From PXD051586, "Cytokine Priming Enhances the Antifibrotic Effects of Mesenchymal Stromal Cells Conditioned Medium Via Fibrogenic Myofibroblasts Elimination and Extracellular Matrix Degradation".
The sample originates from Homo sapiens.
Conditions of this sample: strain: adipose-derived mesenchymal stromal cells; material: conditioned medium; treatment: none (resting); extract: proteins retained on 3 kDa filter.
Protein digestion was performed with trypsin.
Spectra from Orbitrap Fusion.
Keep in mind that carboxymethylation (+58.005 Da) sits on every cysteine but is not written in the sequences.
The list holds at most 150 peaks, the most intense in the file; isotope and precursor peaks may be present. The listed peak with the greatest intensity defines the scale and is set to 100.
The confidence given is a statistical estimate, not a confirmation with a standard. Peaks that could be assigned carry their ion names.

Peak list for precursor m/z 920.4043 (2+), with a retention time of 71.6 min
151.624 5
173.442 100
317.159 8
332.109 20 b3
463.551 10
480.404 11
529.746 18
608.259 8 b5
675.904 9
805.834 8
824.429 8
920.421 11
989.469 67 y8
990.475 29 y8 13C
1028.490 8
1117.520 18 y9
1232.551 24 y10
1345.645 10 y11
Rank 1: TDDYLDQPCLETVNR
Certainty: 90%
Mass error: -2.8 ppm | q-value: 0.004 | Source protein: Rab GDP dissociation inhibitor alpha (GDI1, P31150)